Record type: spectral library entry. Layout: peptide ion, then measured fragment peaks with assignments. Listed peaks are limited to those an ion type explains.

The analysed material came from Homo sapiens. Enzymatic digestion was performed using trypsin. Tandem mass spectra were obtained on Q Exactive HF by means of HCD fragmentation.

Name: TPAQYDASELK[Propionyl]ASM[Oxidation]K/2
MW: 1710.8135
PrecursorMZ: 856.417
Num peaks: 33
129.10 30 y1-H2O
147.11 22 y1
169.10 27 internal-PA
171.11 78 a2
199.11 100 b2
200.10 33 internal-AQ
252.14 50 b3-H2O
270.15 91 b3
294.15 28 y2
297.16 68 internal-PAQ
317.18 32 y3-CH4SO
381.18 71 y3
388.22 45 y4-CH4SO
398.20 88 b4
452.22 67 y4
533.27 21 a5
561.27 21 b5
572.34 36 y5-CH4SO
575.25 20 internal-PAQYD
636.34 48 y5
676.29 24 b6
685.43 26 y6-CH4SO
749.42 21 y6
824.42 57 precursor-CH4SO^2
901.51 42 y8-CH4SO
965.50 45 y8
972.54 41 y9-CH4SO
1036.53 28 y9
1087.57 57 y10-CH4SO
1151.56 59 y10
1250.63 82 y11-CH4SO
1314.64 78 y11
1449.73 29 y13-CH4SO
Reliability: probable, 90%